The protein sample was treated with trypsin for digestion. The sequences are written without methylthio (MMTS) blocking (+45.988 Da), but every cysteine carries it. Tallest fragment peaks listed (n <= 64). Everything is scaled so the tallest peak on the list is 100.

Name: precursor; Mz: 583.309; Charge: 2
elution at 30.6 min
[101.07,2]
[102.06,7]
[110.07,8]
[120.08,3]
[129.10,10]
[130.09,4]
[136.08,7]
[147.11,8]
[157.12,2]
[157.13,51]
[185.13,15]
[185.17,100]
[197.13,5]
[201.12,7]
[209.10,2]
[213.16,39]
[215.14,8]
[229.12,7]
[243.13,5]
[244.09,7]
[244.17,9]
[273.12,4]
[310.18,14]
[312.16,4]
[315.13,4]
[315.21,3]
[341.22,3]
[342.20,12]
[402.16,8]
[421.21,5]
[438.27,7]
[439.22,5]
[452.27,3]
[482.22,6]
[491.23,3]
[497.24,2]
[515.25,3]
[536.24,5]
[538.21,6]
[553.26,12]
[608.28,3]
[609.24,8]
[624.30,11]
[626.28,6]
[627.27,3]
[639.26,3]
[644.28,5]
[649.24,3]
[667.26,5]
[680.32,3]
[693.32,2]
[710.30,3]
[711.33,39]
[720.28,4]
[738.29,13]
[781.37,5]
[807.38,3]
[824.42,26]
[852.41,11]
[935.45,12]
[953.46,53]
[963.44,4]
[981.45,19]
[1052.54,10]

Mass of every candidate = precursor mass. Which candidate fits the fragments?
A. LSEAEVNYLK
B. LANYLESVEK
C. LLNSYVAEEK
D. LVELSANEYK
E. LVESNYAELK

Option D, LVELSANEYK. b and y ions with a match: 3 for A, 2 for B, 3 for C, 11 for D and 6 for E.

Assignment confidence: 99%
Annotated peaks: 147.11: y_1, 310.18: y_2, 439.22: y_3, 553.26: y_4, 624.30: y_5, 711.33: y_6, 824.42: y_7, 953.46: y_8, 1052.54: y_9, 213.16: b_2, 342.20: b_3, 129.10: y_1-H2O, 130.09: y_1-NH3, 421.21: y_3-H2O, 536.24: y_4-NH3, 935.45: y_8-H2O, 185.17: a_2, 201.12: int. LS, 215.14: int. EL-CO, 229.12: int. VE, 243.13: int. EL, 244.09: int. NE, 273.12: int. SAN, 315.13: int. ANE, 402.16: int. SANE, 102.06: imm(E), 136.08: imm(Y)